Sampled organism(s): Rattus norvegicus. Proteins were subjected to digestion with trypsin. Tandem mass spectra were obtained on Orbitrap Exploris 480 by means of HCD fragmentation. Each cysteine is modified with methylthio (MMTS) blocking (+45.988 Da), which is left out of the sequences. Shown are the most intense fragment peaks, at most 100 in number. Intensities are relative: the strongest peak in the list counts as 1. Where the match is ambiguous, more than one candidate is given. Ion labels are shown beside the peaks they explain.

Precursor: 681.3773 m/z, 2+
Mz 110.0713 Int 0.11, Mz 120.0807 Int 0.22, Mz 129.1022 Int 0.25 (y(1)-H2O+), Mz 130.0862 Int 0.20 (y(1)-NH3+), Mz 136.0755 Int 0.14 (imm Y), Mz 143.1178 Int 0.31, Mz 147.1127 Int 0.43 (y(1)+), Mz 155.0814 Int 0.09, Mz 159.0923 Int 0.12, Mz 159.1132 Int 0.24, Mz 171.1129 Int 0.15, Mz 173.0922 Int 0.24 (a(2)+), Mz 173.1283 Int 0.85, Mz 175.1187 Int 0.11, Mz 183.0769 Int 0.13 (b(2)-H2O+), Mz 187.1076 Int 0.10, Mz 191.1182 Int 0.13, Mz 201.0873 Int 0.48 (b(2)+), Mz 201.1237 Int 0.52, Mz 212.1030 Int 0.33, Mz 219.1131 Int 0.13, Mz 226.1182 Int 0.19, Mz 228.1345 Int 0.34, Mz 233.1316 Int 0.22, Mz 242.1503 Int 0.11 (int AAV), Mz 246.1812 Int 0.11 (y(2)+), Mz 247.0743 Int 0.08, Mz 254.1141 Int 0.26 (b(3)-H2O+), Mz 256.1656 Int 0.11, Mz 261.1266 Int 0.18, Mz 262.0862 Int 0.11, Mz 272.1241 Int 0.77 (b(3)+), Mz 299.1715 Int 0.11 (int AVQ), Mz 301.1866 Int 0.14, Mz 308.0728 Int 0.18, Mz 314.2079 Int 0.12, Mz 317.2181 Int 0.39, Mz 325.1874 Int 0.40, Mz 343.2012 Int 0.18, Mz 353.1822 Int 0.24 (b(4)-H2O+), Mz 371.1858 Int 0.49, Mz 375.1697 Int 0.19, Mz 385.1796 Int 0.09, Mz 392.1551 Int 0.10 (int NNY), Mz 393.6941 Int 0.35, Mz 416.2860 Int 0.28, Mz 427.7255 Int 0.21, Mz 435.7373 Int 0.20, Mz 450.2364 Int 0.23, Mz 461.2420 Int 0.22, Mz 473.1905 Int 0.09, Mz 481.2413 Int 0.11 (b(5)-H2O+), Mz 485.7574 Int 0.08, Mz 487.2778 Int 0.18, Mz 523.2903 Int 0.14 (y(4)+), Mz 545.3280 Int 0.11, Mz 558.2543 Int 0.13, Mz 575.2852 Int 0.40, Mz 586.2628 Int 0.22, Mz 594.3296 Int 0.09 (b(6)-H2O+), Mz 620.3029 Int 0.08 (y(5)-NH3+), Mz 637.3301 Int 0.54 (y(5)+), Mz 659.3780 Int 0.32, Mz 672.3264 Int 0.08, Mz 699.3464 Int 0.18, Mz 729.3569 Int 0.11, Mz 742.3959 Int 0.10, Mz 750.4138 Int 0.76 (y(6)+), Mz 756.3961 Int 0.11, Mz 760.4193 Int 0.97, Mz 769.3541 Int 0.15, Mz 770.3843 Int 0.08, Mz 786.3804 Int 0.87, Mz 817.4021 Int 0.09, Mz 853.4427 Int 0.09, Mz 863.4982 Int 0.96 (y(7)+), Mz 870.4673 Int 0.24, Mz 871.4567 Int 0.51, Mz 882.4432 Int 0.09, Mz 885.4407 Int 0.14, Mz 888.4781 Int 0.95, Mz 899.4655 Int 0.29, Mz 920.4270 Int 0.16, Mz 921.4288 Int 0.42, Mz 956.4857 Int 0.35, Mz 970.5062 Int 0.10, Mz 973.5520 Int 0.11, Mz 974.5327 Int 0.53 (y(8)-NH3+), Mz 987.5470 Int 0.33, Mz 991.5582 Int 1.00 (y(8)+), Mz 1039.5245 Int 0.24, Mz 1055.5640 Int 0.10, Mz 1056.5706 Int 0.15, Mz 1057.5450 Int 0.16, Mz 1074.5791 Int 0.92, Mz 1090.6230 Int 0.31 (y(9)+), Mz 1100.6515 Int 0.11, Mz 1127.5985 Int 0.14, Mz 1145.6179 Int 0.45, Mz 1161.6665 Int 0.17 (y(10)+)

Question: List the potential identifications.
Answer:
1. EAAVQLINNYVK	0.99
Probable second peptide in the scan: TVLM(ox)NPNIASVQTNEVGLK (3+, m/z 682.03): b(2)+ = 201.1237, b(3)+ = 314.2079, y(3)+ = 317.2181, y(4)+ = 416.2860, b(4)+ = 461.2420, y(5)+ = 545.3280, b(5)+ = 575.2852, y(7)+ = 760.4193, b(7)+ = 786.3804, y(8)+ = 888.4781, b(8)+ = 899.4655, b(9)+ = 970.5062, y(9)+ = 987.5470, y(10)+ = 1074.5791, y(11)+ = 1145.6179